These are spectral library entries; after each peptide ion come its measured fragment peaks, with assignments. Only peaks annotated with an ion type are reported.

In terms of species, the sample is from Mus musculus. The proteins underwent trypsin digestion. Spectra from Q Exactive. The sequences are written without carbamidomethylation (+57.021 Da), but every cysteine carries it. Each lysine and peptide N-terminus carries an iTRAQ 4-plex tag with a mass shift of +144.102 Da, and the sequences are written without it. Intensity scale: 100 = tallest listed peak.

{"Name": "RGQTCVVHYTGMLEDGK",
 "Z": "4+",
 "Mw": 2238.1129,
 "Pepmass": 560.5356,
 "peaks": [[102.06, 8, "E immonium"], [104.05, 5, "M immonium"], [110.07, 39, "H immonium"], [136.08, 23, "Y immonium"], [145.11, 11, "whole tag"], [291.21, 23, "y1"], [301.13, 6, "internal HY"], [322.14, 8, "internal YTG"], [348.24, 100, "y2"], [361.53, 6, "b8^3+"], [374.19, 11, "b5^2+"], [423.72, 21, "b6^2+"], [445.25, 5, "y3-H2O"], [449.56, 4, "b10^3+"], [459.20, 6, "internal HYTG"], [463.26, 48, "y3"], [468.57, 28, "b11^3+"], [473.26, 24, "b7^2+"], [541.79, 62, "b8^2+"], [574.30, 21, "y4-H2O"], [592.31, 31, "y4"], [623.32, 14, "b9^2+"], [664.84, 13, "b10-H2O^2+"], [673.84, 7, "b10^2+"], [693.35, 27, "b11-H2O^2+"], [702.35, 73, "b11^2+"], [705.39, 10, "y5"], [767.87, 8, "b12^2+"], [818.44, 18, "a6"], [846.44, 14, "b6"], [893.45, 4, "y7"], [917.51, 21, "a7"], [945.51, 54, "b7"], [1082.57, 10, "b8"]]}
ID confidence: very high

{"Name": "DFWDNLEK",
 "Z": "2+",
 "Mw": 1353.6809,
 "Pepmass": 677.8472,
 "peaks": [[120.08, 7, "F immonium"], [145.11, 22, "whole tag"], [159.09, 12, "W immonium"], [230.08, 7, "internal DN"], [260.14, 92, "b1"], [291.21, 100, "y1"], [302.11, 3, "internal WD"], [306.16, 3, "internal FW-CO"], [334.15, 4, "internal FW"], [343.16, 3, "internal DNL"], [379.21, 16, "a2"], [402.25, 23, "y2-H2O"], [407.20, 41, "b2"], [416.16, 6, "internal WDN"], [420.26, 49, "y2"], [449.18, 5, "internal FWD"], [533.34, 25, "y3"], [565.29, 26, "a3"], [593.28, 10, "b3"], [630.36, 11, "y4-NH3"], [647.39, 55, "y4"], [668.84, 4, "parent-H2O^2+"], [669.34, 5, "parent-NH3^2+"], [708.31, 46, "b4"], [744.40, 3, "y5-H2O"], [745.39, 6, "y5-NH3"], [762.41, 42, "y5"], [794.36, 3, "a5"], [805.33, 4, "b5-NH3"], [822.35, 27, "b5"], [907.44, 3, "a6"], [931.47, 4, "y6-NH3"], [935.44, 10, "b6"], [948.49, 25, "y6"], [1064.48, 4, "b7"], [1078.54, 3, "y7-NH3"], [1095.56, 19, "y7"]]}
ID confidence: very high